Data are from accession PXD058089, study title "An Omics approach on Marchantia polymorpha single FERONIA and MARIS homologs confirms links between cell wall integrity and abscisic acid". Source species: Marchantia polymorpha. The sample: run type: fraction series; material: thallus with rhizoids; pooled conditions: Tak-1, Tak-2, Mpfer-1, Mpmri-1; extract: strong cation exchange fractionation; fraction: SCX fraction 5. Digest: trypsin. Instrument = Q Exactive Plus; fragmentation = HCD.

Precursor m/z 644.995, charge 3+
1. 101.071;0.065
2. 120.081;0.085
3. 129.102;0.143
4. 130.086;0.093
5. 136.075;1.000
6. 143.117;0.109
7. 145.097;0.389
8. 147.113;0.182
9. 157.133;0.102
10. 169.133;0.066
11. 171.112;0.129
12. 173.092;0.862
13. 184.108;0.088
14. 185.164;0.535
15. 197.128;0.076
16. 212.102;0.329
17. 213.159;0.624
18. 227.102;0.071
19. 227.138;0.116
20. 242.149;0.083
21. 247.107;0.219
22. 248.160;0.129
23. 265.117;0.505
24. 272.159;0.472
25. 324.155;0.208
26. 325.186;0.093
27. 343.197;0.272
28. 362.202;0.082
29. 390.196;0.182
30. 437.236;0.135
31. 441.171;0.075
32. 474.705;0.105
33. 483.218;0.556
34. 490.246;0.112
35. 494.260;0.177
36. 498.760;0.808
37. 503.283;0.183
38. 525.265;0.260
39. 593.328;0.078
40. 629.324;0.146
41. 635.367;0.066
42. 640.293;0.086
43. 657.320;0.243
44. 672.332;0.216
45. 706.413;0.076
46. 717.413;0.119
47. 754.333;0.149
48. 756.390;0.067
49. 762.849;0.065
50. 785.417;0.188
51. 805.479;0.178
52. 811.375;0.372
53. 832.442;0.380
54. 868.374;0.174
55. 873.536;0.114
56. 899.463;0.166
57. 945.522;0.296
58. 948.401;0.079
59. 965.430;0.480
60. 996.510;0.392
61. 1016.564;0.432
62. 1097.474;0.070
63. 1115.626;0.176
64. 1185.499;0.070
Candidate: VIVPPELGYPNNDYNTK
Probability correct: 99%
Modifications: none
Share of listed intensity explained: 54%
Bond coverage: 12 of 16
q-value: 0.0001
Measured neutral mass: 1931.963 Da
Order not shown by the fragments: V1-I2, P5-G8
Peak identities:
* 136.075 = imm(Y)
* 173.092 = y3-NH3^2
* 213.159 = b2
* 483.218 = y8^2
* 185.164 = a2
* 965.430 = y8
* 811.375 = y14^2
* 212.102 = int(PN)
* 525.265 = y4
* 657.320 = int(PPELGY)
* 324.155 = int(PPE)
* 147.113 = y1
* 805.479 = b8
* 494.260 = int(PPELG)
* 868.374 = y7
* 754.333 = y6
* 129.102 = y1-H2O
* 437.236 = int(PPEL)
* 171.112 = int(LG)
* 248.160 = y2
* 143.117 = int(LG-CO)
* 474.705 = y8-NH3^2
* 130.086 = y1-NH3
* 184.108 = int(PN-CO)
* 640.293 = y5
* 362.202 = y3
* 948.401 = y8-NH3
* 197.128 = int(VP)
* 441.171 = int(PNND)
* 227.102 = int(PE)
* 169.133 = int(VP-CO)
* 762.849 = y13^2